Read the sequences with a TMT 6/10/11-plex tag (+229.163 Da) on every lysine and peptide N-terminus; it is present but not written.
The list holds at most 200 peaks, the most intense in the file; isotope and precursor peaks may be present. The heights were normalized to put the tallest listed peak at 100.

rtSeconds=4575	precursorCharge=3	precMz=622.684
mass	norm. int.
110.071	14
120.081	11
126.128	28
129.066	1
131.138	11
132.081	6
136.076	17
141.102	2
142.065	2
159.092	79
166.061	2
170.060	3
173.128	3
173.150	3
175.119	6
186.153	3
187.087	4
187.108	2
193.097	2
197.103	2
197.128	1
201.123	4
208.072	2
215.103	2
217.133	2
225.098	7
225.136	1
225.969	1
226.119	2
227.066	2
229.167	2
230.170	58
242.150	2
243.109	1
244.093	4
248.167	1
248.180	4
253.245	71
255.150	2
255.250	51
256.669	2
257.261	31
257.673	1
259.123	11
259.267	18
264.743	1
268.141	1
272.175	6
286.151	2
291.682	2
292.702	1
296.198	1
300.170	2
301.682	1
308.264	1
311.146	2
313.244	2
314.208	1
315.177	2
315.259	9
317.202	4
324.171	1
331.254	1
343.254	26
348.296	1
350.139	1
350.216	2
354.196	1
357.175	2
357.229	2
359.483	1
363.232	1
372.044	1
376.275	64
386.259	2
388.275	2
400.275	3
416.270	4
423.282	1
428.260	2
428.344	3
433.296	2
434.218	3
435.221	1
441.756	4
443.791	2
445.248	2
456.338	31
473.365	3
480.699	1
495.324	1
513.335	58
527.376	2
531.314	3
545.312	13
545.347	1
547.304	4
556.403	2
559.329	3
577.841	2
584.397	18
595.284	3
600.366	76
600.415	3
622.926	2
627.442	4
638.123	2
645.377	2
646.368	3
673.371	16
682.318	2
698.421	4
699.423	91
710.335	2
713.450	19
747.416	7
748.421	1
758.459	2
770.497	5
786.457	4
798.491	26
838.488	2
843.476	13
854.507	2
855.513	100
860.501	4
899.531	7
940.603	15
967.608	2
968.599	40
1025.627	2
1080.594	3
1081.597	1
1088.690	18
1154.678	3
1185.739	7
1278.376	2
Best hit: SVEQLGYITVLMQR - 0.90
Monoisotopic mass: 1865.0284 Da; Cleavages seen: 12 of 13; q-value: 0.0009; From protein: Insulin-degrading enzyme-like 1 (KIW84_032490, A0A9D4XV03); Location: 784-797
Labelled peaks: 230.170 intact tag, 126.128 reporter ion, 136.076 imm(Y), 673.371 b4, 843.476 b6, 545.312 b3, 131.138 reporter ion, 747.416 y6, 175.119 y1, 317.202 b1, 416.270 b2, 860.501 y7, 547.304 y4, 786.457 b5, 1080.594 y9, 434.218 y3, 646.368 y5, 645.377 a4, 388.275 a2, 315.177 y5-NH3²⁺, 758.459 a5, 286.151 y2-NH3, 748.421 y6 M+1, 1081.597 y9 M+1, 435.221 y3 M+1
Further peaks fit a co-eluting peptide: LLQDVGLWISHK (3+), giving 376.275 y1, 456.338 b2, 513.335 y2, 584.397 b3, 600.366 y3, 699.423 b4, 713.450 y4, 798.491 b5, 855.513 b6, 899.531 y5, 968.599 b7, 1154.678 b8

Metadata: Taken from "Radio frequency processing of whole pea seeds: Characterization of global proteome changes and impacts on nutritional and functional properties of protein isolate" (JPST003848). The sample material stems from Lathyrus oleraceus subsp. oleraceus. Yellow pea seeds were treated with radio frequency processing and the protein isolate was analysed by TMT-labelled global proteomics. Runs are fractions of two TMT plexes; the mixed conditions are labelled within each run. The sample: material: seed protein isolate. The proteins underwent trypsin digestion. Spectra from Q Exactive.